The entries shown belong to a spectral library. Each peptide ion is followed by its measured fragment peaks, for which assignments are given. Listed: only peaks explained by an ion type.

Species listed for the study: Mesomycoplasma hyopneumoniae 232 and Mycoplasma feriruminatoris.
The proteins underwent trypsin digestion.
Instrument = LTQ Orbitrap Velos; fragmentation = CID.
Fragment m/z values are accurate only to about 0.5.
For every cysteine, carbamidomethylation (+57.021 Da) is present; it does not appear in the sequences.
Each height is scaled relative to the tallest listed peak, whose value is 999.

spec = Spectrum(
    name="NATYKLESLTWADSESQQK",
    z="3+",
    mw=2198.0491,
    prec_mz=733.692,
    ms2=[
    (403.2,71,"y3"),
    (490.3,352,"y4"),
    (491.3,72,"y4 isotope"),
    (539.9,258,"y9^2"),
    (561.5,167,"b10^2"),
    (619.4,180,"y5"),
    (620.5,95,"y5 isotope"),
    (645.6,570,"b11-H2O^2"),
    (654.5,163,"b11^2"),
    (706.4,382,"y6"),
    (707.4,122,"y6 isotope"),
    (747.6,74,"b13^2"),
    (791.2,152,"b14^2"),
    (803.4,137,"y7-H2O or b7-NH3"),
    (804.4,166,"y7-NH3"),
    (805.4,55,"y7-NH3 isotope"),
    (820.6,146,"b7"),
    (821.4,999,"y7"),
    (822.5,363,"y7 isotope"),
    (846.6,172,"b15-H2O^2"),
    (855.6,268,"b15^2"),
    (874.4,135,"y8-H2O"),
    (875.6,153,"y15^2"),
    (892.4,672,"y8"),
    (893.5,238,"y8 isotope"),
    (899.1,313,"b16^2"),
    (957.1,104,"y16^2"),
    (963.2,190,"b17^2"),
    (1007.8,184,"y17^2"),
    (1020.6,198,"b9"),
    (1021.7,108,"b9 isotope"),
    (1027.3,354,"b18^2"),
    (1078.6,158,"y9"),
    (1079.6,96,"y9 isotope"),
    (1103.6,149,"b10-H2O"),
    (1121.6,259,"b10"),
    (1122.7,152,"b10 isotope")
]
)
Assignment confidence: 0.99

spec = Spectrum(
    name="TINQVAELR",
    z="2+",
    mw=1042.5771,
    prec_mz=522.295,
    ms2=[
    (175.0,23,"y1"),
    (187.1,264,"a2"),
    (215.0,136,"b2"),
    (288.2,120,"y2"),
    (329.2,43,"b3"),
    (415.3,372,"y7^2"),
    (417.2,157,"y3"),
    (418.2,24,"y3 isotope"),
    (440.2,23,"b4-NH3"),
    (457.2,74,"b4"),
    (458.3,14,"b4 isotope"),
    (472.0,39,"y8^2"),
    (488.3,626,"y4"),
    (489.3,108,"y4 isotope"),
    (538.3,59,"b5-H2O"),
    (539.3,113,"b5-NH3"),
    (540.3,13,"b5-NH3 isotope"),
    (556.3,144,"b5"),
    (557.4,32,"b5 isotope"),
    (587.3,393,"y5"),
    (588.3,77,"y5 isotope"),
    (609.3,49,"b6-H2O"),
    (627.3,34,"b6"),
    (628.3,12,"b6 isotope"),
    (715.4,158,"y6"),
    (716.4,50,"y6 isotope"),
    (738.4,29,"b7-H2O"),
    (756.4,33,"b7"),
    (812.4,61,"y7-NH3"),
    (813.5,12,"y7-NH3 isotope"),
    (829.4,999,"y7"),
    (830.4,278,"y7 isotope")
]
)
Assignment confidence: 0.99

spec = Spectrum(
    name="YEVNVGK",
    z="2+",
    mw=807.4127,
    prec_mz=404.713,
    ms2=[
    (147.0,31,"y1"),
    (204.1,29,"y2"),
    (265.1,382,"a2"),
    (293.1,367,"b2"),
    (303.2,23,"y3"),
    (417.2,110,"y4"),
    (418.2,15,"y4 isotope"),
    (506.2,11,"b4"),
    (516.3,999,"y5"),
    (517.3,178,"y5 isotope"),
    (605.3,12,"b5"),
    (627.3,73,"y6-H2O"),
    (645.3,168,"y6"),
    (646.3,39,"y6 isotope")
]
)
Assignment confidence: 0.99

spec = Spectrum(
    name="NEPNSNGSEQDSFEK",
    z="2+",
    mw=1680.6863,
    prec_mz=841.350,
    ms2=[
    (510.3,30,"y4"),
    (625.4,32,"y5"),
    (711.2,159,"y13-H2O^2"),
    (720.0,999,"y13^2"),
    (753.4,23,"y6"),
    (882.4,19,"y7"),
    (929.4,14,"b9"),
    (969.5,13,"y8"),
    (1026.5,49,"y9"),
    (1027.5,24,"y9 isotope"),
    (1140.5,24,"y10"),
    (1141.5,10,"y10 isotope"),
    (1227.5,32,"y11"),
    (1228.6,23,"y11 isotope"),
    (1341.6,11,"y12"),
    (1438.6,49,"y13"),
    (1439.7,32,"y13 isotope")
]
)
Assignment confidence: 0.99

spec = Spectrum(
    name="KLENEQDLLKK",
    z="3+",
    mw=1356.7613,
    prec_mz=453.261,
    ms2=[
    (147.2,40,"y1"),
    (242.2,76,"b2"),
    (251.4,108,"y4^2"),
    (275.2,42,"y2"),
    (354.3,85,"b3-NH3"),
    (363.9,200,"y6-H2O^2"),
    (371.3,80,"b3 or y3-NH3"),
    (372.5,144,"y6^2"),
    (388.2,226,"y3"),
    (389.3,53,"y3 isotope"),
    (468.3,136,"b4-NH3"),
    (469.3,33,"b4-NH3 isotope"),
    (494.5,129,"y8^2"),
    (501.4,164,"y4"),
    (502.4,51,"y4 isotope"),
    (550.0,230,"y9-H2O^2"),
    (558.9,267,"y9^2"),
    (614.3,158,"b5"),
    (615.5,999,"y10^2"),
    (744.5,67,"y6"),
    (857.4,65,"b7"),
    (858.4,30,"b7 isotope"),
    (1083.5,22,"b9")
]
)
Assignment confidence: 0.99

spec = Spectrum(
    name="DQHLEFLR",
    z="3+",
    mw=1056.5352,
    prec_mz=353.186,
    ms2=[
    (120.1,115,"F immonium"),
    (175.1,138,"y1"),
    (218.1,208,"y3^2"),
    (244.2,95,"b2"),
    (288.2,460,"y2"),
    (312.2,296,"b5^2"),
    (381.2,140,"b3"),
    (407.9,556,"y6^2"),
    (435.3,999,"y3"),
    (436.3,302,"y3 isotope"),
    (471.9,81,"y7^2"),
    (494.3,72,"b4"),
    (546.3,172,"y4-H2O"),
    (564.4,80,"y4"),
    (623.4,116,"b5")
]
)
Assignment confidence: 0.99